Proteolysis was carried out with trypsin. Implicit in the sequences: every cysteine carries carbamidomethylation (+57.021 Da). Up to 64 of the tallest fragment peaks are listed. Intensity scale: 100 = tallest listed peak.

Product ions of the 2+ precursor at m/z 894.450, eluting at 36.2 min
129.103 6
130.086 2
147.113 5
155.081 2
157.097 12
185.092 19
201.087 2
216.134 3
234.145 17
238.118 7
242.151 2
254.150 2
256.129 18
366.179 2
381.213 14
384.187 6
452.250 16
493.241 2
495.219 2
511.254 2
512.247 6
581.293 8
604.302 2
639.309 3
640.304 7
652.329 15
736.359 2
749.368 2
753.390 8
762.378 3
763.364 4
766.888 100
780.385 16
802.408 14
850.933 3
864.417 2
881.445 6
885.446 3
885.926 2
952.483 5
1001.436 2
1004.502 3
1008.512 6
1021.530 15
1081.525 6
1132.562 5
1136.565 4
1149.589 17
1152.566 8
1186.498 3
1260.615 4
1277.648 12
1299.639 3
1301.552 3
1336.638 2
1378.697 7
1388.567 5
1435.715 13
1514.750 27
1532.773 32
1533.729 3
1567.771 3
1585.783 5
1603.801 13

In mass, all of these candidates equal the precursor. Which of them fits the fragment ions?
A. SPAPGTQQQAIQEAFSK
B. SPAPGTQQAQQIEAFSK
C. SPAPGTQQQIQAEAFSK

Answer C: SPAPGTQQQIQAEAFSK. Totals of matched b and y ions: 20 for A, 20 for B and 24 for C.

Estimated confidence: 0.99
Ion assignments:
766.89: y14++
1532.77: y14
1514.75: y14-H2O
185.09: b2
256.13: b3
1149.59: y10
234.15: y2
452.25: y4
780.39: y7
652.33: y6
1021.53: y9
381.21: y3
802.41: y15++
1603.80: y15
1435.72: y13
157.10: a2
1277.65: y11
581.29: y5
238.12: b3-H2O
1378.70: y12
640.30: int PGTQQQ
384.19: int PGTQ
1008.51: b10
512.25: int PGTQQ
129.10: y1-H2O
147.11: y1
1132.56: y10-NH3
1585.78: y15-H2O
1260.62: y11-NH3
763.36: y7-NH3
1136.57: b11
850.93: y16++
639.31: b7
885.45: prec-H2O++
216.13: y2-H2O
1004.50: y9-NH3
762.38: y7-H2O
1336.64: b13
242.15: int QI
201.09: int AE
130.09: y1-NH3
511.25: b6
155.08: int PG
493.24: b6-H2O